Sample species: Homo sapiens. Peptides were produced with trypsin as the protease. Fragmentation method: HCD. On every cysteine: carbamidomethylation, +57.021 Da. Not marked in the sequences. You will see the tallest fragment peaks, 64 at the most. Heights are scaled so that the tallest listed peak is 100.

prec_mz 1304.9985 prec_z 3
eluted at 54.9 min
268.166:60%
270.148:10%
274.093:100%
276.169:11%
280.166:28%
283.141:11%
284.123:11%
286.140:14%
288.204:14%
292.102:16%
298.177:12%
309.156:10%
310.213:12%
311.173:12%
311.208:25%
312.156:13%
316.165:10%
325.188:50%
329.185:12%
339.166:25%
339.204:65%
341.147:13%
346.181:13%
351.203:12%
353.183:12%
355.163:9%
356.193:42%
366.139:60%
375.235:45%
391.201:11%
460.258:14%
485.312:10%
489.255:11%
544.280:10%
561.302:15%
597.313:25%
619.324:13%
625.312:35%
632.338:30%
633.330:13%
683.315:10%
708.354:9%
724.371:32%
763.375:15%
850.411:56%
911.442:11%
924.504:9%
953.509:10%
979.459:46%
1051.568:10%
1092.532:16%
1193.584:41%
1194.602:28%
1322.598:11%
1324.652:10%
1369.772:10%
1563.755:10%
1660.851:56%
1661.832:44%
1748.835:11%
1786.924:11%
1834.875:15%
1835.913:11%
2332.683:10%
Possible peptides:
1. TLLPNLYHVGGASWAGASGLLSSPIQETLESMAGEVTR | 90%
Monoisotopic mass: 3911.9728 Da
Share of listed intensity explained: 44%
Cleavages seen: 12 of 37
Source protein: F-actin-uncapping protein LRRC16A (CARMIL1, Q5VZK9)
Protein positions: 732-769
Precursor neutral mass: 3911.974 Da
What each peak is:
ion	m/z
y2	276.17
internal SPI-18	280.17
internal GEV	286.14
internal SPI	298.18
b3-18	310.21
internal LPN	325.19
internal ASGL	329.19
internal PIQ	339.20
y3	375.24
internal NLY	391.20
y5-17	544.28
y5	561.30
internal PNLYH	625.31
y6	632.34
y7	763.38
y8	850.41
y9	979.46
y10	1092.53
y11	1193.58
y14	1563.76
y15	1660.85
y17	1834.88
b19-17	1835.91